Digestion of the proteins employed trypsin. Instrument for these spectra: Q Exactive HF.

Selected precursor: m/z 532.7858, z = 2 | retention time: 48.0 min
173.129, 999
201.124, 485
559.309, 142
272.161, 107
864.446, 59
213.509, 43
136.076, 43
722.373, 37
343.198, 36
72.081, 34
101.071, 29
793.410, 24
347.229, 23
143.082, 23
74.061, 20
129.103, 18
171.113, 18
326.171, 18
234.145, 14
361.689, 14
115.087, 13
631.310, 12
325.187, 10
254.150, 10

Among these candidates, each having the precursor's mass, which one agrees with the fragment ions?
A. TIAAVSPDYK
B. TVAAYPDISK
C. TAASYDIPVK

It is B, TVAAYPDISK.

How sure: secure, 99%
Peak labels: 234.145: y2 | 347.229: y3 | 559.309: y5 | 722.373: y6 | 361.689: y6++ | 793.410: y7 | 864.446: y8 | 201.124: b2 | 272.161: b3 | 343.198: b4 | 129.103: y1-H2O | 254.150: b3-H2O | 325.187: b4-H2O | 74.061: a1 | 173.129: a2 | 115.087: internal AA-CO | 143.082: internal AA | 171.113: internal VA | 326.171: internal PDI | 72.081: Imm-V | 136.076: Imm-Y